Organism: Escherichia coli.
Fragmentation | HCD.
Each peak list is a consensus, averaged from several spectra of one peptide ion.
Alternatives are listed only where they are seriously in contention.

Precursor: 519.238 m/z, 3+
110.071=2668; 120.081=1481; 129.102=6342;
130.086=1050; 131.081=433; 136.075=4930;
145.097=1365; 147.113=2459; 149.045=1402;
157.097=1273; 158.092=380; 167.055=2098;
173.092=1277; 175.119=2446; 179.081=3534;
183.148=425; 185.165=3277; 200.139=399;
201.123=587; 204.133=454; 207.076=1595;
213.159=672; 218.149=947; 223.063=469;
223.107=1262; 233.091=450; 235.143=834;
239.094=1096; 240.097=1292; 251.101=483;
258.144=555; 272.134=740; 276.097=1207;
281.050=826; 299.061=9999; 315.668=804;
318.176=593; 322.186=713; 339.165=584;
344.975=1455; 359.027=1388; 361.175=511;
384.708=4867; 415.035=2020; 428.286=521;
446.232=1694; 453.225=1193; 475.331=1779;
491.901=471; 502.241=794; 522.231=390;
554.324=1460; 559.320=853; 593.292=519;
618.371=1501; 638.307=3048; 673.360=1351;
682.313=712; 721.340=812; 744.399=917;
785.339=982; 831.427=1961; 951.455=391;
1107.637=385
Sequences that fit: {"QQVEGASAM(+15.99)GQMFR": 0.90}
Monoisotopic mass: 1554.6919 Da
Explained intensity: 14%
Species: Escherichia coli
Residues the ladder does not order: Q1-A8, G10-Q11
Labelled peaks: y1 at 175.119 | y2 at 322.186 | y3 at 453.225 | y5 at 638.307 | y6 at 785.339 | y1-NH3 at 158.092 | y6-CH4SO at 721.340 | b2-NH3 at 240.097 | b3-NH3 at 339.165 | b7-H2O at 682.313 | imm(F) at 120.081